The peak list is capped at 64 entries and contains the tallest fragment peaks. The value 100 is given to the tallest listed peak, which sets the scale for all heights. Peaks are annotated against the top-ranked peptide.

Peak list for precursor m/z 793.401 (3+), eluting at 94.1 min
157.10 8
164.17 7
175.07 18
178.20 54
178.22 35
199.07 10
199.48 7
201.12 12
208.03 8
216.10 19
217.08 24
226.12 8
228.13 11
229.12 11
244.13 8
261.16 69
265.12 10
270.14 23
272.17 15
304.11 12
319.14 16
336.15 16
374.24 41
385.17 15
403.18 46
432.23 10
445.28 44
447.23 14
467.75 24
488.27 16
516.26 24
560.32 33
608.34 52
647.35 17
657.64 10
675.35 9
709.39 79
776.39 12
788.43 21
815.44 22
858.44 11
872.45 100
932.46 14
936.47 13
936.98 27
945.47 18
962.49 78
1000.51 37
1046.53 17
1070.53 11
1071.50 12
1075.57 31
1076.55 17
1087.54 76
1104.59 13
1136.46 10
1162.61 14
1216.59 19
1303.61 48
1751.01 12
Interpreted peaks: y2 (261.16), y3 (374.24), y4 (445.28), y5 (608.34), y6 (709.39), y7 (872.45), y8 (1000.51), y9 (1087.54), y10 (1216.59), y11 (1303.61), b2 (175.07), b4 (403.18), b5 (516.26), b8 (815.44), b9 (962.49), b10 (1075.57), b11 (1162.61), y2-NH3 (244.13), b3-H2O (270.14), b4-H2O (385.17), b9-NH3 (945.47), a5 (488.27), int SE-H2O (199.07), int SI (201.12), int SQ (216.10), int SE (217.08), int LN (228.13), int ID (229.12), int YT (265.12), int SES (304.11), int NGF (319.14), int TYA (336.15)
Best match: SSIDIKNGFISESQYTYALNK
Confidence: near certain, 99%
Mods: none | Elemental formula: C106H164N26O36 | Calculated monoisotopic mass: 2377.1802 Da | Explained intensity: 69% | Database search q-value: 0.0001 | Source protein: Complement factor H (CFH, H9H3P6) | Species: Macaca mulatta

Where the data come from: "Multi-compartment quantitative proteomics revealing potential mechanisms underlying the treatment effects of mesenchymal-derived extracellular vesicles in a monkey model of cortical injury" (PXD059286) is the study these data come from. The sample was obtained from Macaca mulatta. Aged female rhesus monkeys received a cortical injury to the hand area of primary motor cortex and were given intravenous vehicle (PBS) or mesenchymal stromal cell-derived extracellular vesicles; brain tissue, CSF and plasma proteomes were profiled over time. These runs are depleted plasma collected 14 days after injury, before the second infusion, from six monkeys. Recorded for this sample: material: depleted plasma; health: cortical injury of primary motor cortex; time: 14 days after injury (before second infusion). Digestion: trypsin. Note that the data were acquired on Orbitrap Fusion Lumos with HCD fragmentation.